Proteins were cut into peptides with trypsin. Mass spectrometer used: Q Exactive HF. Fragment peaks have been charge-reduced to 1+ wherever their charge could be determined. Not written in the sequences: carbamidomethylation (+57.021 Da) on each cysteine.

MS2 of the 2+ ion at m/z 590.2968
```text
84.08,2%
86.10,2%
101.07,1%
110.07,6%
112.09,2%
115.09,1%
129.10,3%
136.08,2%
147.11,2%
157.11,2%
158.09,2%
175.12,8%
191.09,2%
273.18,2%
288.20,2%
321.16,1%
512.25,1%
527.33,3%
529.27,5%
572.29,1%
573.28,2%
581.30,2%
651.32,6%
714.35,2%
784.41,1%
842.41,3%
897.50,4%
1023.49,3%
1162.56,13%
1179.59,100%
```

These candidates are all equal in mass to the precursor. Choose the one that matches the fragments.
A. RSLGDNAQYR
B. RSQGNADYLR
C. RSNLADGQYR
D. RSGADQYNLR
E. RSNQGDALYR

A, that is, RSLGDNAQYR. Compare the matched b and y ions: 7 for A, 4 for B, 5 for C, 4 for D and 4 for E.

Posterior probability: 99%
Ion assignments:
y1+: 175.12
y5+: 651.32
y9+: 1023.49
y9++: 512.25
b5+: 529.27
b7+: 714.35
b8+: 842.41
y1-H2O+: 157.11
y1-NH3+: 158.09
y2-NH3+: 321.16
precursor-H2O++: 581.30
precursor+: 1179.59
immonium L/I: 86.10
immonium Q: 101.07
immonium R-NH3: 112.09
immonium Y: 136.08